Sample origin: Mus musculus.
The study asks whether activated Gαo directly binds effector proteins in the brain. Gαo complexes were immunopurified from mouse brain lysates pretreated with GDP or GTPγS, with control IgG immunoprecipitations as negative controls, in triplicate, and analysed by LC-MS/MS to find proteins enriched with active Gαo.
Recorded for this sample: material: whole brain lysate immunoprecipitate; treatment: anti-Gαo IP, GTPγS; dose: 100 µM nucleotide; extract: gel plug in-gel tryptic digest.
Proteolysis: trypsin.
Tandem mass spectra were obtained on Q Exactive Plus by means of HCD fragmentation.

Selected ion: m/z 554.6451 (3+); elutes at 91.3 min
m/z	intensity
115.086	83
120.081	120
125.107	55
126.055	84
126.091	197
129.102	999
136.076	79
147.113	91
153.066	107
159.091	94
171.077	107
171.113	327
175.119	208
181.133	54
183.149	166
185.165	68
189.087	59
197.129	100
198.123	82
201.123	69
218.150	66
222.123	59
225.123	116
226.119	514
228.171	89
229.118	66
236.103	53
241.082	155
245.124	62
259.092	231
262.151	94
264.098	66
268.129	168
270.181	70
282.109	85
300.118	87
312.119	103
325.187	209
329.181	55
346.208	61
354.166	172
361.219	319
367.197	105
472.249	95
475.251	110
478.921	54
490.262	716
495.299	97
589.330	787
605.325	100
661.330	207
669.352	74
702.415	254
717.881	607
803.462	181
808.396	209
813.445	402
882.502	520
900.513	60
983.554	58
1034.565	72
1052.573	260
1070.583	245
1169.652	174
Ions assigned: 120.081 F immonium; 129.102 y1-H2O; 136.076 Y immonium; 147.113 y1; 171.113 b2; 329.181 y5²⁺; 882.502 y7; 983.554 y8; 1052.573 y9-H2O; 1070.583 y9
Shortlist: {"GIPNPISTPKVTYFK": 0.90}
PTMs: none
Molecular formula: C79H124N18O21
Theoretical neutral mass: 1660.9188 Da
Error: -3.2 ppm
Matched intensity: 24%
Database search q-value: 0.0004
Precursor neutral mass: 1660.913 Da
Residues whose order the peaks leave open: G1-I2, P3-I6, P9-K10, V11-F14